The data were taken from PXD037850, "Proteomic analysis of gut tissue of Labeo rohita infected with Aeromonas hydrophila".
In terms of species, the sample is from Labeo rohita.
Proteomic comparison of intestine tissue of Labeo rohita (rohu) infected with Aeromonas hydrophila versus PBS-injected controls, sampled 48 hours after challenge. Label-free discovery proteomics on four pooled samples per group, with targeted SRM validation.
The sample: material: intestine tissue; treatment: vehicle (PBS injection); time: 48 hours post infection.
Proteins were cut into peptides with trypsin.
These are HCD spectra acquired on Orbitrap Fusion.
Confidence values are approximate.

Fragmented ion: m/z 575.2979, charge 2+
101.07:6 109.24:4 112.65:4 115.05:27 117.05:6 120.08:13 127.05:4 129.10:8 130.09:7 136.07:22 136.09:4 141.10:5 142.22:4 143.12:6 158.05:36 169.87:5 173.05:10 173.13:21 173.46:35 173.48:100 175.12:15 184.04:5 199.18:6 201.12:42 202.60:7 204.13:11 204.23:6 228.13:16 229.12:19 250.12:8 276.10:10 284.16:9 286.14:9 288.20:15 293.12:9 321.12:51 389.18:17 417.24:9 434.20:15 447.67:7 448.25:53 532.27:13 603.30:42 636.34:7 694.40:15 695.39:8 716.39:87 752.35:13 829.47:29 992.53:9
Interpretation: (carb)-NYILADELR
Est. probability: 90%
Competing matches: none close
Formula: C50H80N14O17
Precursor mass error: -1.2 ppm
Explained intensity: 40%
Backbone bonds with an ion: 8 of 8
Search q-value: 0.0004
Protein: Alpha-actinin-1 (H4Q32_009431, A0ABQ8M520)
Location: 983-991
Fragment ions: 136.07 = imm. Y; 158.05 = b1; 175.12 = y1; 288.20 = y2; 293.12 = a2; 321.12 = b2; 417.24 = y3; 434.20 = b3; 532.27 = y4; 603.30 = y5; 716.39 = y6; 829.47 = y7; 992.53 = y8